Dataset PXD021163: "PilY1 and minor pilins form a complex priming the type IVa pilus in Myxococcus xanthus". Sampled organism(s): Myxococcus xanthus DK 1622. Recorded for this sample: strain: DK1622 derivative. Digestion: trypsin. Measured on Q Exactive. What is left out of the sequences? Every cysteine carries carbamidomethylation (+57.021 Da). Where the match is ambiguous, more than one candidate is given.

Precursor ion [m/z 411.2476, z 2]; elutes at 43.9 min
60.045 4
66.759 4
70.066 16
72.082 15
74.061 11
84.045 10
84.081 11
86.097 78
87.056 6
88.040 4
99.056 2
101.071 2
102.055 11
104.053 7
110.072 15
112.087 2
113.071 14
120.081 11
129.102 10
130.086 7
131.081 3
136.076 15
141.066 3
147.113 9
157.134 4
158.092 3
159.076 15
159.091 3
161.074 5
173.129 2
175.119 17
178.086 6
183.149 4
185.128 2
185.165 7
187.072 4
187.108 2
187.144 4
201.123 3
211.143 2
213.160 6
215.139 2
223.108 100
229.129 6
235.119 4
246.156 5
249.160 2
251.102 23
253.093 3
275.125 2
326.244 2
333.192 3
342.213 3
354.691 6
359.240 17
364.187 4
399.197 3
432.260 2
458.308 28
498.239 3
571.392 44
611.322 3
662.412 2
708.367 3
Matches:
1) SYLVLAR - 0.99
Molecular formula: C38H64N10O10 | Calculated monoisotopic mass: 820.4807 Da | Mass error: -0.1 ppm | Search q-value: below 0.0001 | Source protein: DNA polymerase III subunit gamma/tau (dnaX, Q1DAZ7) | Residues: 2-8 | Organism: Myxococcus xanthus | Measured neutral mass: 820.481 Da | Order not shown by the fragments: S1-Y2
Peak identities: y1 = 175.119, y2 = 246.156, y3 = 359.240, y4 = 458.308, y5 = 571.392, b2 = 251.102, b3 = 364.187, y1-NH3 = 158.092, y2-NH3 = 229.129, y3-NH3 = 342.213, a1 = 60.045, a2 = 223.108, int(LA-CO) = 157.134, int(LA) = 185.128, int(LV-CO) = 185.165, int(LV) = 213.160, int(LVL) = 326.244, V immonium = 72.082, L/I immonium = 86.097, R-NH3 immonium = 112.087, Y immonium = 136.076